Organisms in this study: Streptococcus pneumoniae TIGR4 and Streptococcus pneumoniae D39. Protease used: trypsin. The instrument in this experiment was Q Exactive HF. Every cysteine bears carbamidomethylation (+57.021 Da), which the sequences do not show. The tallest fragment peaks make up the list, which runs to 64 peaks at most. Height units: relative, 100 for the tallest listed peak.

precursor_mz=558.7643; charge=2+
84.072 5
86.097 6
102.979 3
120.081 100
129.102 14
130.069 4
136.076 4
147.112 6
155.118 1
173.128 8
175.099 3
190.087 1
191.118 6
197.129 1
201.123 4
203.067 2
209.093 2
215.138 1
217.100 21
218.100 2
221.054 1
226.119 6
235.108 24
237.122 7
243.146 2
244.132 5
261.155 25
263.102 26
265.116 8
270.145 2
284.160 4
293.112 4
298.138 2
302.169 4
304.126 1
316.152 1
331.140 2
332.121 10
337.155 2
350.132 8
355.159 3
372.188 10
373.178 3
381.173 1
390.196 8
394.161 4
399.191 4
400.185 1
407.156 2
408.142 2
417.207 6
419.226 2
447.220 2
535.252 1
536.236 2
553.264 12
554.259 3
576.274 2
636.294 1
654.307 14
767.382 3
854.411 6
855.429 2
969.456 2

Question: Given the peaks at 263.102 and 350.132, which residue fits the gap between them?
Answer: Spacing 87.030 -> serine (S), residue mass 87.032.

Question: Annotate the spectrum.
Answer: 120.08 [F immonium]; 263.10 [b2]; 261.16 [y2]; 235.11 [a2]; 654.31 [y5]; 129.10 [y1-H2O]; 553.26 [y4]; 372.19 [y3-H2O]; 332.12 [b3-H2O]; 350.13 [b3]; 265.12 [internal TY]; 173.13 [internal SL-CO]; 390.20 [y3]; 237.12 [internal TY-CO]; 854.41 [y7]; 86.10 [L/I immonium]; 147.11 [y1]; 244.13 [y2-NH3]; 136.08 [Y immonium]; 293.11 [internal YE]; 284.16 [internal SLT-H2O]; 201.12 [internal SL]; 394.16 [internal TYE]; 302.17 [internal SLT]; 373.18 [y3-NH3]; 767.38 [y6]; 203.07 [internal DS]; 536.24 [y4-NH3]; 969.46 [y8]; 243.15 [y2-H2O]; 298.14 [internal DSL-H2O]; 407.16 [internal YEN]; 636.29 [y5-H2O]; 316.15 [internal DSL]; 535.25 [y4-H2O]; 215.14 [internal LT]; 197.13 [internal LT-H2O]

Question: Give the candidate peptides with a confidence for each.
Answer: FDSLTYENK (confidence 99%)

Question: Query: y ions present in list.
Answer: y1, y2, y3, y4, y5, y6, y7 and y8.

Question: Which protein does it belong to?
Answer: Glycine--tRNA ligase beta subunit (glyS, Q04JM8, Streptococcus pneumoniae), residues 511 to 519.

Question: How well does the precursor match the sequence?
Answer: The calculated m/z comes out at 558.7640, for an error of +0.5 ppm.